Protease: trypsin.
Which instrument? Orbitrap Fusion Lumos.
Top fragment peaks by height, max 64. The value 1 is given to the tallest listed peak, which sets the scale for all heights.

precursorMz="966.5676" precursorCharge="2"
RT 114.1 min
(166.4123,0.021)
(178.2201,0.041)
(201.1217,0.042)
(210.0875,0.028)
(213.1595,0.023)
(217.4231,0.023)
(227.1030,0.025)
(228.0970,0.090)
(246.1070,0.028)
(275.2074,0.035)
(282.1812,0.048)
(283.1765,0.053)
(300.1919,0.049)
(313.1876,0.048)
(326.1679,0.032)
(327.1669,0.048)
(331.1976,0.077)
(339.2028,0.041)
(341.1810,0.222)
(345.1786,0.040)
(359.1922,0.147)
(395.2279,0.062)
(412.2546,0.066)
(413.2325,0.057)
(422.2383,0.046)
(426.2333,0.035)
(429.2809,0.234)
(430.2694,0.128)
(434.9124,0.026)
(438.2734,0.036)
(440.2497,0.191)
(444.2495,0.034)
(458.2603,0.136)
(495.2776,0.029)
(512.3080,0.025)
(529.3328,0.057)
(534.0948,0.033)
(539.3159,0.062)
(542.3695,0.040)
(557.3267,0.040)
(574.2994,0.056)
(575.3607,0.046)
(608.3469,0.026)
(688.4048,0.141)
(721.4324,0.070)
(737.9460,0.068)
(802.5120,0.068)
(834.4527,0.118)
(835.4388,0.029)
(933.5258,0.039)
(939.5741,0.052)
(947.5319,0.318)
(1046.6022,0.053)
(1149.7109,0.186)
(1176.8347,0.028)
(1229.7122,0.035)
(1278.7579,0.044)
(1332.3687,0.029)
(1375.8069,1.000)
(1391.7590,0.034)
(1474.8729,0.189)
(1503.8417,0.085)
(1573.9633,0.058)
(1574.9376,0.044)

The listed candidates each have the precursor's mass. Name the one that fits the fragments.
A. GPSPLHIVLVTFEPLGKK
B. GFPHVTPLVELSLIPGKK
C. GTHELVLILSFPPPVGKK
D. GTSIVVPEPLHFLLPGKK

Answer: D (GTSIVVPEPLHFLLPGKK). Matches (b and y ions) = 2 for A, 4 for B, 1 for C and 18 for D.

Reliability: very high, 99%
Peak labels:
- int SI, 201.1217
- int IV, 213.1595
- int PE, 227.1030
- b3-18, 228.0970
- b3, 246.1070
- y2, 275.2074
- int SIV-18, 282.1812
- int PGK, 283.1765
- int SIV, 300.1919
- int VPE, 326.1679
- a4, 331.1976
- b4-18, 341.1810
- b4, 359.1922
- y4-17, 412.2546
- y4, 429.2809
- b5-18, 440.2497
- b5, 458.2603
- a6, 529.3328
- b6-18, 539.3159
- y5, 542.3695
- b6, 557.3267
- int PEPLH, 574.2994
- y10^2, 575.3607
- y12^2, 688.4048
- y13^2, 737.9460
- y7, 802.5120
- y8, 939.5741
- y10, 1149.7109
- y11, 1278.7579
- y12, 1375.8069
- y13, 1474.8729
- b14, 1503.8417
- y14, 1573.9633